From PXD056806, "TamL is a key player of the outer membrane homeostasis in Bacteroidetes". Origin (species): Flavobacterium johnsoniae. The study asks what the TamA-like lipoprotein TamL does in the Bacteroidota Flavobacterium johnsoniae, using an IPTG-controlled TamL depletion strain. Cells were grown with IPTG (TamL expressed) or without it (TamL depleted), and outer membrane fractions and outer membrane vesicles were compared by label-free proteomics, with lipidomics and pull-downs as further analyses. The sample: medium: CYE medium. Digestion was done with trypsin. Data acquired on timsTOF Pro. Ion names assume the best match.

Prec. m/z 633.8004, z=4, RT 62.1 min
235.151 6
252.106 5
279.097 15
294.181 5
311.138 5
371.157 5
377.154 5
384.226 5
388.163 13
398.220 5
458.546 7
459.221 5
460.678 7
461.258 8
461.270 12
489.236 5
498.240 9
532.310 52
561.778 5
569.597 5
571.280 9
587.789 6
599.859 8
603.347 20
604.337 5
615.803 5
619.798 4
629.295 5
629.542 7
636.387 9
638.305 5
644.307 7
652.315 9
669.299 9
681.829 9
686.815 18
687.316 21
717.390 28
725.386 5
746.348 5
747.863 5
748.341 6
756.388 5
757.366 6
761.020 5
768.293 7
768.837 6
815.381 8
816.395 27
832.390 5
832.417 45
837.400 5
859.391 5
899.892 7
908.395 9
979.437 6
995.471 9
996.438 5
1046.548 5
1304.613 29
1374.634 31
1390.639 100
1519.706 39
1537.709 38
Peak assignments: [(461.270, "y4"), (532.310, "y5"), (603.347, "y6"), (717.390, "y7"), (832.417, "y8"), (995.471, "y9"), (498.240, "y9²⁺"), (571.280, "y20⁴⁺"), (388.163, "b3"), (748.341, "b6"), (587.789, "b10²⁺"), (652.315, "b11²⁺"), (1390.639, "b12"), (1537.709, "b13"), (908.395, "b15²⁺"), (815.381, "y8-NH3"), (489.236, "y9-H2O²⁺"), (686.815, "b12-H2O²⁺"), (687.316, "b12-NH3²⁺"), (1519.706, "b13-H2O"), (899.892, "b15-NH3²⁺"), (629.295, "prec-H2O⁴⁺"), (629.542, "prec-NH3⁴⁺"), (279.097, "int. YD"), (311.138, "int. FY")]
Call: YSHGFRSPIEESFYDNAANLSK
Confidence: very high
Chemical formula: C113H162N30O37
Error: +0.3 ppm
Bonds covered: 12 of 21
Protein match: Outer membrane receptor proteins, mostly Fe transport (SAMN05444388_101690, A0A1M5H4G5)
Residues whose order the peaks leave open: Y1-S2, G4-R6, S7-E10, N19-K22